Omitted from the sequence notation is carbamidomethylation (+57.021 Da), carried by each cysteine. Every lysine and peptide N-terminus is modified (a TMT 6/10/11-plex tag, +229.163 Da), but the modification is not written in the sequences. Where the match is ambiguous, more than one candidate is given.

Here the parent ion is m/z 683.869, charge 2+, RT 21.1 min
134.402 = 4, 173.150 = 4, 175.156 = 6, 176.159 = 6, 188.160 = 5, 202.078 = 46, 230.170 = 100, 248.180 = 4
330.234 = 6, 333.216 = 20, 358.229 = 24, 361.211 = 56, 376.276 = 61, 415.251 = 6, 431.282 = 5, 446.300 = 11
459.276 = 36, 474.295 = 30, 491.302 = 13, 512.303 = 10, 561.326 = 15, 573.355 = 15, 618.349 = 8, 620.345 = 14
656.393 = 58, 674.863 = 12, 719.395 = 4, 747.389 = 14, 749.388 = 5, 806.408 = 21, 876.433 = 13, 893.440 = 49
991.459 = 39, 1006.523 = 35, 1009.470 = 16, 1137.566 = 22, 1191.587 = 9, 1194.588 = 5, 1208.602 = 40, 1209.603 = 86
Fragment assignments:
y(1) +K 376.28
y(2) +D 491.30
y(3) +E 620.35
y(4) +E 749.39
y(5) +G 806.41
y(6) +S 893.44
y(7) +I 1006.52
b(1) +M 361.21
b(2) +I 474.30
b(3) +S 561.33
b(4) +G 618.35
b(5) +E 747.39
b(6) +E 876.43
b(7) +D 991.46
a(1) 333.22
a(2) 446.30
a(5) 719.40
precursor-H2O++ 674.86
tag ion 230.17
Shortlist:
* MISGEEDK [very high]
Formula: C52[13C]8H101N11[15N]2O20S; Calculated monoisotopic mass: 1365.7216 Da; Share of listed intensity explained: 56%; Bond coverage: 7 of 7; Measured neutral mass: 1365.723 Da; Residues whose order the peaks leave open: none

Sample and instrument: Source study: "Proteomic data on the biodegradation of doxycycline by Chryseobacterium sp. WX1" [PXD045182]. Species: Chryseobacterium sp. P567. Experimental condition: strain: WX1; material: cells; time: 24 h; medium: doxycycline degradation medium. Proteins were cut into peptides with trypsin. MS/MS on Orbitrap Exploris 480, fragmentation by HCD.